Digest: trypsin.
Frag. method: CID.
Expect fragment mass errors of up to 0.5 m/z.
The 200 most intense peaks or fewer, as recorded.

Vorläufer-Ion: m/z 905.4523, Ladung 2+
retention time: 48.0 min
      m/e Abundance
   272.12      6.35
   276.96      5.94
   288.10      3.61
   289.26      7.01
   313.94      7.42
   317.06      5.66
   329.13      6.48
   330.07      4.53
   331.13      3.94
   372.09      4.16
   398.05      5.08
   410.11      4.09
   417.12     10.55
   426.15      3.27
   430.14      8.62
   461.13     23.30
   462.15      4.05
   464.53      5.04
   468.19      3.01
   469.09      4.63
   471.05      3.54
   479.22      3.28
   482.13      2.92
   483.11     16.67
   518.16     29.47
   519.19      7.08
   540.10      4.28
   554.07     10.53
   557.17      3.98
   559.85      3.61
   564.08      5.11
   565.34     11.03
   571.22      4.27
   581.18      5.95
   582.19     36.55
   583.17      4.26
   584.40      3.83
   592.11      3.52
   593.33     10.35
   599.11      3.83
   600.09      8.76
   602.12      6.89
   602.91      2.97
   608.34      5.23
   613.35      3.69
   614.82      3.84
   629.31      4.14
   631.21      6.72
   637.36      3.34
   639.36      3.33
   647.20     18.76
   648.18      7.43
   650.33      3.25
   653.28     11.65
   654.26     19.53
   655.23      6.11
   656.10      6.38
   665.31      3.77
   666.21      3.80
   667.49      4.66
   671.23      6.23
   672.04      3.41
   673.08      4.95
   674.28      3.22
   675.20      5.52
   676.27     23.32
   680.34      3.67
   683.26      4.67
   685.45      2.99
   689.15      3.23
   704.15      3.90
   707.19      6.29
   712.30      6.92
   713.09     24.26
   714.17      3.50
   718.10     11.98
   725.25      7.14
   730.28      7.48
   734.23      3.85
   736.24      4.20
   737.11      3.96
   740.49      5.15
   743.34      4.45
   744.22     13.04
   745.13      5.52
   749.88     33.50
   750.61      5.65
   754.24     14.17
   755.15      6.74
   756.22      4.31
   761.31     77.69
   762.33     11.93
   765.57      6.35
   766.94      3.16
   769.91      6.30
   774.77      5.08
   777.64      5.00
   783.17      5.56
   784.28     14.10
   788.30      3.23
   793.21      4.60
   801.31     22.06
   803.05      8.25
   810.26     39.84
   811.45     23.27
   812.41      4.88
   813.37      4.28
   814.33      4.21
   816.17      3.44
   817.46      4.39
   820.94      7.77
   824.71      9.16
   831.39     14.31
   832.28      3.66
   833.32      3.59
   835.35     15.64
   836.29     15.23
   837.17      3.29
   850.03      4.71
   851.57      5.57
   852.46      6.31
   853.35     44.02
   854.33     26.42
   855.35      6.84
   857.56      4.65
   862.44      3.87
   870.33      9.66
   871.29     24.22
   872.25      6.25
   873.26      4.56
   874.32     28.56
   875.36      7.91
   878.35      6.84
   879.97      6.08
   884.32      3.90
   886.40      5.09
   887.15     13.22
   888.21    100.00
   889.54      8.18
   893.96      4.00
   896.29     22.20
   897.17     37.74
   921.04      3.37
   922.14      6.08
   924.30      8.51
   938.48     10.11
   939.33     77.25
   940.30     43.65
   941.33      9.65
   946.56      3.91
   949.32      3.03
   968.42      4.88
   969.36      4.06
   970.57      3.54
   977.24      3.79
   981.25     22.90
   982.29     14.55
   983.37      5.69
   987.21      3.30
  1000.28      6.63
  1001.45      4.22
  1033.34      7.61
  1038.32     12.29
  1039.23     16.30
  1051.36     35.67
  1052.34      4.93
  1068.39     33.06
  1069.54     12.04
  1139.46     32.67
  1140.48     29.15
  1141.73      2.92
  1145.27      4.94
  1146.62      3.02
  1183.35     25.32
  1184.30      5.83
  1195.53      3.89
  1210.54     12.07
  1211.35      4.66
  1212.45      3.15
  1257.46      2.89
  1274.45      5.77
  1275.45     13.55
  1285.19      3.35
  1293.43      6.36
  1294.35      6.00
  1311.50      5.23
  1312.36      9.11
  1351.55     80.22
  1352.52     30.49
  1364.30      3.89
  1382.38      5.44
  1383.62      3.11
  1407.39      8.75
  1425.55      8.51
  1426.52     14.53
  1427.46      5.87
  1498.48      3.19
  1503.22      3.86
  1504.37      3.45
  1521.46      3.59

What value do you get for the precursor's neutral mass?
That works out to 1808.890 Da: (m/z − 1.00728) × 2.

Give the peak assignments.
417.12 = y3 +QNR, 518.16 = y4 +T, 647.20 = y5 +E, 810.26 = y6 +Y, 939.33 = y7 +E, 1038.32 = y8 +V, 1139.46 = y9 +T, 1210.54 = y10 +A, 1311.50 = y11 +T, 1425.55 = y12 +N, 671.23 = b7, 871.29 = b9 +TV, 482.13 = b5-NH3, 582.19 = b6-H2O, 653.28 = b7-H2O, 654.26 = b7-NH3, 754.24 = b8-H2O, 853.35 = b9-H2O, 1275.45 = b12-NH3, 896.29 = p-H2O^2+, 897.17 = p-NH3^2+, 519.19 = y4 13C, 648.18 = y5 13C, 655.23 = b7-NH3 13C, 672.04 = b7 13C, 755.15 = b8-H2O 13C, 811.45 = y6 13C, 872.25 = b9 13C, 940.30 = y7 13C, 1140.48 = y9 13C, 1211.35 = y10 13C

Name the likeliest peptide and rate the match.
GITINTATVEYETQNR
Match probability: 0.99
Could also be: none in contention

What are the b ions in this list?
b7 and b9.